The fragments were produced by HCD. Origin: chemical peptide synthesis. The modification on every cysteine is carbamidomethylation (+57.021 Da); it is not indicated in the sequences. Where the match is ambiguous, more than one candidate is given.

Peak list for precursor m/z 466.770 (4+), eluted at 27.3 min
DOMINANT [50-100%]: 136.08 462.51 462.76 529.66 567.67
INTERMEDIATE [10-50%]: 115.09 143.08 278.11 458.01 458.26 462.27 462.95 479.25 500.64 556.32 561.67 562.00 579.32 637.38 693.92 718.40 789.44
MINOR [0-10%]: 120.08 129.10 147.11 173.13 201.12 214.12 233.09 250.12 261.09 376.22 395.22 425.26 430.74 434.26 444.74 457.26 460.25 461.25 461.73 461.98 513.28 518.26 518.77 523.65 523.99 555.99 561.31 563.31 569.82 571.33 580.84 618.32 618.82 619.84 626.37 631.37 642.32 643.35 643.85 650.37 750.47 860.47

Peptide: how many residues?
A total of 16 residues.

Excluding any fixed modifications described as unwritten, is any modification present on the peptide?
No, nothing to report.

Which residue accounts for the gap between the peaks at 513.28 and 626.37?
It works out to 113.09, which fits leucine or isoleucine (L/I) (residue mass 113.08).

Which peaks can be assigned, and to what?
147.11 is y1, 376.22 is y4, 513.28 is y5, 626.37 is y6, 580.84 is y10++, 637.38 is y11++, 425.26 is y11+++, 693.92 is y12++, 462.95 is y12+++, 750.47 is y13++, 500.64 is y13+++, 529.66 is y14+++, 567.67 is y15+++, 278.11 is b2, 563.31 is b9++, 129.10 is y1-H2O, 201.12 is y2-NH3, 261.09 is b2-NH3, 250.12 is a2, 462.27 is prec-H2O++++, 462.51 is prec-NH3++++, 136.08 is Imm-Y, 462.76 is prec-NH3++++ isotope

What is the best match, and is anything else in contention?
YNSLLLRHQIIHTGAK
Confidence in the match: 0.99

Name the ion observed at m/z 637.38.
Identity of m/z 637.38: y11++ - the last 11 residues (LRHQIIHTGAK), charge 2+.